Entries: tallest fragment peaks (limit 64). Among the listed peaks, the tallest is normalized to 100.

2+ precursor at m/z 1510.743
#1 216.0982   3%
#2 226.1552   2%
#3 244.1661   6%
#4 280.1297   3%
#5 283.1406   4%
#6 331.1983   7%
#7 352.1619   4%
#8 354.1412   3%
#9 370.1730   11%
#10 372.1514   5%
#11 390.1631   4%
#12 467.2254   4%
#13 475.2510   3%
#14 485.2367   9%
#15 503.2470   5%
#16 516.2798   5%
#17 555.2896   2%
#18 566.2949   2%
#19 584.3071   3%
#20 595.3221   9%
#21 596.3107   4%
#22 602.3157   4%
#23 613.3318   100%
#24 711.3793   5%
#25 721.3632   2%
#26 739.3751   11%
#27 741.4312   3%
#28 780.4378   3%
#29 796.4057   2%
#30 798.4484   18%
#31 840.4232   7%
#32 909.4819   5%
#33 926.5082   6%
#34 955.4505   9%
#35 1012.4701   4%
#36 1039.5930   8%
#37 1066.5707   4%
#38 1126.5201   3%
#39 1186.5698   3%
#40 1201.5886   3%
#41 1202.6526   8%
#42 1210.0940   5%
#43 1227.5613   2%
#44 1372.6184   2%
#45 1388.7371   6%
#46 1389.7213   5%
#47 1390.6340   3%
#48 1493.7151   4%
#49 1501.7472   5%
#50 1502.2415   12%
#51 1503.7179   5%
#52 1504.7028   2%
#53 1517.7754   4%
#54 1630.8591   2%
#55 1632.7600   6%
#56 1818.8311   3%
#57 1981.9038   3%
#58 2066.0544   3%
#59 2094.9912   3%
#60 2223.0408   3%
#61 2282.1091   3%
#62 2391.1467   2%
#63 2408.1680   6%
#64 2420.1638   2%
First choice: SSQSIVHTNGNTYLEWYLQK(cm)PGQSPK [less likely, 25%]
Observed mass: 3019.471 Da
Peak assignments:
y2 244.1661
y3 331.1983
y5 516.2798
y6 613.3318
y11 1389.7213
y19 2282.1091
y20++ 1210.0940
b4 390.1631
b5 503.2470
b6 602.3157
b7 739.3751
b8 840.4232
b20 2408.1680
y2-H2O 226.1552
y6-H2O 595.3221
y6-NH3 596.3107
y8-H2O 909.4819
b4-H2O 372.1514
b5-H2O 485.2367
b6-H2O 584.3071
b7-H2O 721.3632
b13-NH3 1372.6184
b20-NH3 2391.1467
a5 475.2510
a7 711.3793
precursor-H2O++ 1501.7472
precursor-NH3++ 1502.2415
int SQ 216.0982
int PGQ 283.1406
int PGQS 370.1730
int PGQSP 467.2254

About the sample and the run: Cleaved with trypsin. The measurements used Q Exactive HF as the mass spectrometer and HCD for fragmentation.